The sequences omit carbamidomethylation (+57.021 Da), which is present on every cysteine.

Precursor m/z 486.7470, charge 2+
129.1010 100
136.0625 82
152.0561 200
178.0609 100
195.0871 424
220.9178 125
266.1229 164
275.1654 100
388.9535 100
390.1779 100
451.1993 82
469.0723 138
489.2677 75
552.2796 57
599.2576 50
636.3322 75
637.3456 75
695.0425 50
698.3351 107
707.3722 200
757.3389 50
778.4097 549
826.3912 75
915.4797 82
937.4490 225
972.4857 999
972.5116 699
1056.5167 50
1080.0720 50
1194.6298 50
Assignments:
129.1010	y1-H2O
195.0871	b2
266.1229	b3
489.2677	y5
636.3322	y6
698.3351	b7
707.3722	y7
778.4097	y8
826.3912	b9
915.4797	y9
972.4857	parent
Hits:
- GHAAFVDAGK (99%)
Chemical formula: C43H65N13O13; Calculated mass: 971.4825 Da; Backbone bonds with an ion: 7 of 9; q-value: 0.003; Taxon: Escherichia coli; Observed mass: 971.479 Da

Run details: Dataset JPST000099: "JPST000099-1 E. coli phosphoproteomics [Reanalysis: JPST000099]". The biological source of the sample is Escherichia coli. Enzymatic digestion was performed using trypsin. Instrument for these spectra: TripleTOF 5600.